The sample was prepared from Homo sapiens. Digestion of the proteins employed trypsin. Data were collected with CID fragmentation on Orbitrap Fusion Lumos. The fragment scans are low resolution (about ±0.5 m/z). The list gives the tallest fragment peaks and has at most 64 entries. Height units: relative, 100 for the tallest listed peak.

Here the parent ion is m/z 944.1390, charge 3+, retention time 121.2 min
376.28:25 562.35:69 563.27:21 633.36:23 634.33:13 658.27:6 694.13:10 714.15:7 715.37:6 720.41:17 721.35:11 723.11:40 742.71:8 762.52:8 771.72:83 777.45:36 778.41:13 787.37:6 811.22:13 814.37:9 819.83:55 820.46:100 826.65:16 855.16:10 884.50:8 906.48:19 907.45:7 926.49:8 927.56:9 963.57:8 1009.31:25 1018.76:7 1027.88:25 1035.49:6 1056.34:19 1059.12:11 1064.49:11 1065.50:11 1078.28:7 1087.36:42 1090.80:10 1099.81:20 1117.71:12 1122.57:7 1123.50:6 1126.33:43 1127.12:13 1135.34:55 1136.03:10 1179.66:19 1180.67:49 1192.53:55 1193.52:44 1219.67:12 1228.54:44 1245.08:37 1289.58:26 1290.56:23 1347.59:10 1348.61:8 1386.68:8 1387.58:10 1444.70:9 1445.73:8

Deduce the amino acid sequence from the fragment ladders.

The precursor is at m/z 944.1390, its charge is 3+, and its neutral mass is 2829.395 Da.

The y ladder begins at 19.018 (water plus a proton) and is read from the C-terminus:
y1 376.28: +357.26 = K(+229.16)
y2 562.35: +186.07 = W
y3 633.36: +71.01 = A
y4 720.41: +87.05 = S
y5 777.45: +57.04 = G
y6 906.48: +129.03 = E
y7 1035.49: +129.01 = E
y8 1122.57: +87.08 = S
y9 1179.66: +57.09 = G
y11 1347.59: +167.93 = a gap that fits A + P (order open)
y12 1444.70: +97.11 = P
Between the last y ion and the whole peptide (MH+): 1385.70 = a gap (residues unknown)

b ions in order from the N-terminus, measured from a proton (1.007):
b(n) 658.27: +657.26 = a gap (residues unknown)
b(n) 814.37: +156.10 = a gap that fits R, or G + V (order open)
b(n) 927.56: +113.19 = L/I
b(n) 1064.49: +136.93 = H
b(n) 1192.53: +128.04 = Q
b(n) 1289.58: +97.05 = P
b(n) 1386.68: +97.10 = P

That gives <657.26><156.10>LHQPPP<167.93>GSEEGSAWK(tmt); these steps do not settle the rest. Each L may be isoleucine.

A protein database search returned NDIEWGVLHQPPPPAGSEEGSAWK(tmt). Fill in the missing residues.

NDIEW weighs 657.276, for the gap of 657.26.
GV weighs 156.090, for the gap of 156.10.
PA weighs 168.090, for the gap of 167.93.
The whole peptide comes to 2829.392 Da, against 2829.395 measured.

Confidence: 99%
Fragment ions: 771.72: y13++; 562.35: y2; 819.83: y14++; 1192.53: b10; 1135.34: b22++; 1193.52: b10 iso1; 1228.54: b23++; 1087.36: y19++; 723.11: y12++; 1245.08: y21++; 777.45: y5; 1289.58: b11; 1009.31: y17++; 1027.88: b19++; 376.28: y1; 633.36: y3; 1290.56: b11 iso1; 563.27: y2 iso1; 1099.81: b21++; 1179.66: y9; 906.48: y6; 1056.34: b20++; 720.41: y4; 826.65: b15++; 778.41: y5 iso1; 634.33: y3 iso1; 1064.49: b9; 1347.59: y11; 855.16: b16++; 694.13: b12++; 927.56: b8; 814.37: b7; 1444.70: y12; 1386.68: b12; 742.71: b13++; 1348.61: y11 iso1; 1445.73: y12 iso1; 762.52: y13-H2O++; 907.45: y6 iso1; 1122.57: y8; 1078.28: y19-H2O++; 787.37: y20+++; 1035.49: y7; 658.27: b5; 1123.50: y8 iso1